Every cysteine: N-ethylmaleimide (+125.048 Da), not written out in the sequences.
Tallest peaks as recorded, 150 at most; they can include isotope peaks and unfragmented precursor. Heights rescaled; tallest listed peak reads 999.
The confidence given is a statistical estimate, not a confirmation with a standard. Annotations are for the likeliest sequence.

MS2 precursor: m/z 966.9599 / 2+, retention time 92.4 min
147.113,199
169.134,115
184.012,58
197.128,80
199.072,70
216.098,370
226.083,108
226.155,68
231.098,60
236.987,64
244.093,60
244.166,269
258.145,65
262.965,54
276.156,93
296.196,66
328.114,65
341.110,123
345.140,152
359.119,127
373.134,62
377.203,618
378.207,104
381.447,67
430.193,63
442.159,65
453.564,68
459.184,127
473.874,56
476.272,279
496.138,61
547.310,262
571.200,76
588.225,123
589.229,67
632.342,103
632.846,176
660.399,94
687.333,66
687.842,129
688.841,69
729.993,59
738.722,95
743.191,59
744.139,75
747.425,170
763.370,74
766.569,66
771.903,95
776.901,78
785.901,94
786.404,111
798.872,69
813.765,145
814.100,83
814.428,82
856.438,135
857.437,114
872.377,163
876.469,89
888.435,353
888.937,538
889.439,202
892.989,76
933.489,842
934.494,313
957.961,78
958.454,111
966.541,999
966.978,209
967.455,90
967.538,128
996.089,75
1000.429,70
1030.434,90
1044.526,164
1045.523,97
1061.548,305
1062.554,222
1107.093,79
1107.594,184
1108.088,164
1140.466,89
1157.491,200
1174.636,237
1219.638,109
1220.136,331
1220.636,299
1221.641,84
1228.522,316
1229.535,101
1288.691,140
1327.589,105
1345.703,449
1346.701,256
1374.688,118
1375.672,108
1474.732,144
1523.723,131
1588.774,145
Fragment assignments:
147.113  y1
276.156  y2
377.203  y3
476.272  y4
547.310  y5
660.399  y6
747.425  y7
876.469  y8
933.489  y9
1061.548  y10
1174.636  y11
1288.691  y12
1345.703  y13
1474.732  y14
1588.774  y15
216.098  b2
345.140  b3
459.184  b4
588.225  b5
872.377  b8
1000.429  b9
258.145  y2-H2O
1044.526  y10-NH3
199.072  b2-NH3
328.114  b3-NH3
442.159  b4-NH3
571.200  b5-NH3
957.961  precursor-H2O²⁺
958.454  precursor-NH3²⁺
226.083  int(EN-H2O)
231.098  int(TE)
244.093  int(EN)
373.134  int(ENE)
378.207  y3 iso1
589.229  b5 iso1
934.494  y9 iso1
1045.523  y10-NH3 iso1
1062.554  y10 iso1
1346.701  y13 iso1
Assignment: SQENEGNLQGESLAVTEK
Confidence: 99%
Modified residues: none
Precursor error: -1.0 ppm
Matched intensity: 46%
Source protein: Restin homolog (CLIP-190, Q9VJE5)
Location: 1355-1372
Residues the ladder does not order: S1-Q2

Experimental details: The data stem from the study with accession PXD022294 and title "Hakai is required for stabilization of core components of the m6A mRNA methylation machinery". Sample source (organism): Drosophila melanogaster. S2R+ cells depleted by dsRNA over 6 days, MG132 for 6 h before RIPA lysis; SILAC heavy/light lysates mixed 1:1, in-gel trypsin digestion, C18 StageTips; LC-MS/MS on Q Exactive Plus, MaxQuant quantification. Proteins were subjected to digestion with trypsin. The instrument in this experiment was Q Exactive Plus; ions were fragmented by HCD.